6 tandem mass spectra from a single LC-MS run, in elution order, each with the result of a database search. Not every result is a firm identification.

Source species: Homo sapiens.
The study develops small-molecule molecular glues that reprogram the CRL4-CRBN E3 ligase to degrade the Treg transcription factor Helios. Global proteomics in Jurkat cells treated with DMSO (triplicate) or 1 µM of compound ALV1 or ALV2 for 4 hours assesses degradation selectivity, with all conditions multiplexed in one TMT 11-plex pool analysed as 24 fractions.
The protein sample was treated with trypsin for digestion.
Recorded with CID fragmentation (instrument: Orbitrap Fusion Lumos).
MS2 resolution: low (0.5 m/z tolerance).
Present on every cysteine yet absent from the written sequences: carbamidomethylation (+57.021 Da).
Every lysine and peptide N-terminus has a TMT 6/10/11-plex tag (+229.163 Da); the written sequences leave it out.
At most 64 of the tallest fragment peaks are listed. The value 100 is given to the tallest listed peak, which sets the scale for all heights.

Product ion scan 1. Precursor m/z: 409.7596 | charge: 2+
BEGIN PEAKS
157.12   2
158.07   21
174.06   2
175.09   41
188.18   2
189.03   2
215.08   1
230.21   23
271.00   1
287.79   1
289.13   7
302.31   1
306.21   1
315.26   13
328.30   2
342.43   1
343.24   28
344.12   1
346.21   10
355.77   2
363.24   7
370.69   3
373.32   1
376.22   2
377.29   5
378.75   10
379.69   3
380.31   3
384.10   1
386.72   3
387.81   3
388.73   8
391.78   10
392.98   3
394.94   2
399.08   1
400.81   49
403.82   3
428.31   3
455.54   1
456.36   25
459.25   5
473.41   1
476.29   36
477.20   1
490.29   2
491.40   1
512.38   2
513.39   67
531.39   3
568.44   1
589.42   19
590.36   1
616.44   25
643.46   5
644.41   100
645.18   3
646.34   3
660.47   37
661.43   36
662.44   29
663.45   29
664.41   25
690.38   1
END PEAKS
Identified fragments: no assignments
Proposed peptides: no confident match
Neutral mass: 817.505 Da

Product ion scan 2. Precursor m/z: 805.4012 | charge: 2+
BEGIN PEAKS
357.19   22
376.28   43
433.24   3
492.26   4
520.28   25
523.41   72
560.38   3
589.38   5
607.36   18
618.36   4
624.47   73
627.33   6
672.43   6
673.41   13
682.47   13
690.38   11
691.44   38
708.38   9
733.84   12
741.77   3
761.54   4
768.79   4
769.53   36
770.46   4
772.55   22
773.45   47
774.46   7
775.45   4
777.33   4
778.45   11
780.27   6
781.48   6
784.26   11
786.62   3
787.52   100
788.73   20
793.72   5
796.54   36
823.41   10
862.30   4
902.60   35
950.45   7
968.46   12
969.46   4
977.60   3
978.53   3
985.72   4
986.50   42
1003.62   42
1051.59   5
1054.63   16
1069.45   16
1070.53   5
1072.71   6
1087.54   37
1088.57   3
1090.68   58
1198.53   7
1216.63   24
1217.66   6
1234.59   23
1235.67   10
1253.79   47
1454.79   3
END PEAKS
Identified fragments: no assignments
Proposed peptides: none found
Neutral mass: 1608.788 Da

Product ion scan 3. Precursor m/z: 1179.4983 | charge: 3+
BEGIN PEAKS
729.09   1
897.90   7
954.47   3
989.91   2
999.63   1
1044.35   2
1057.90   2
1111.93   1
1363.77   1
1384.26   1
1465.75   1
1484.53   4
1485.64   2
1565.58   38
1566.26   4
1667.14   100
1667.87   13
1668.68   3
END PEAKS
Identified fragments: no assignments
Proposed peptides: not identified
Neutral mass: 3535.473 Da

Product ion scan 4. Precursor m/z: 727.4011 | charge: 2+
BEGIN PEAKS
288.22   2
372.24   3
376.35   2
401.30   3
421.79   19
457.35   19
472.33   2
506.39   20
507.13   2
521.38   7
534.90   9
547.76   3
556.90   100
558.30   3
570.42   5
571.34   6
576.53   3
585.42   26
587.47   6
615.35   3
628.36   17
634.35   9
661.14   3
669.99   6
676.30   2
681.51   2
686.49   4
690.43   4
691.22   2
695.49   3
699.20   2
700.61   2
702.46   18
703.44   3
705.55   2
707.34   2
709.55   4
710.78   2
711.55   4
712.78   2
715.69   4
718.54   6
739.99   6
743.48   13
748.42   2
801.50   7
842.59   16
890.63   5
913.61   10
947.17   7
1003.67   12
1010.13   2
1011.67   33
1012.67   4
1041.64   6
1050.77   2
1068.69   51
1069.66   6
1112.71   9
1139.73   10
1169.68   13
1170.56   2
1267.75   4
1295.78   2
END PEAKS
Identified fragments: no assignments
Proposed peptides: no peptide assigned
Neutral mass: 1452.788 Da

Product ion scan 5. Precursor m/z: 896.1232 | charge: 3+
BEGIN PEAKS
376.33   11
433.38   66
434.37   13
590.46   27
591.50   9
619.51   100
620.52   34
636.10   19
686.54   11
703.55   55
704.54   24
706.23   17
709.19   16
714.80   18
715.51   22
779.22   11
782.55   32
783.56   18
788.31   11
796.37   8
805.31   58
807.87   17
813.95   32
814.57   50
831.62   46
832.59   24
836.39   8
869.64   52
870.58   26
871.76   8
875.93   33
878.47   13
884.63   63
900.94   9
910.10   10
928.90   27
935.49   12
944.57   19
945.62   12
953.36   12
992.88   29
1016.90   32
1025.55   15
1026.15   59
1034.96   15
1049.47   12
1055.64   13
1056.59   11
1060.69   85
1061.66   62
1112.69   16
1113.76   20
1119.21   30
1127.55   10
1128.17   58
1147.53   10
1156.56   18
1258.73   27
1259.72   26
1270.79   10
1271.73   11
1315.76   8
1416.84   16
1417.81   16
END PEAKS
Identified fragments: no assignments
Proposed peptides: unknown
Neutral mass: 2685.348 Da

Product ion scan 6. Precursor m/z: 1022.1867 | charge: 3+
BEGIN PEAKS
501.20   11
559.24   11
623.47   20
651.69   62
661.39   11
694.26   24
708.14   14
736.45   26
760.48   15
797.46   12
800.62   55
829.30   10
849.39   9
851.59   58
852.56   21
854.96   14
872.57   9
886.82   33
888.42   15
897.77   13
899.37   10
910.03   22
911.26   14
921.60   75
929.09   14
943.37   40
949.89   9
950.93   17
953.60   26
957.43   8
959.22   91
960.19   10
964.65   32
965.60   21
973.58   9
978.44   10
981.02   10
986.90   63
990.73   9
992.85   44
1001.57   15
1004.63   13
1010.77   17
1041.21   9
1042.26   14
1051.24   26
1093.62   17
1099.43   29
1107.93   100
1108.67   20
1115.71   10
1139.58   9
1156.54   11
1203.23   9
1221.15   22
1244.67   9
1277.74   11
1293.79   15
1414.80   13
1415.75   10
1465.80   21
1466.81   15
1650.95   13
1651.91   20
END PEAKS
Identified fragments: no assignments
Proposed peptides: unidentified
Neutral mass: 3063.538 Da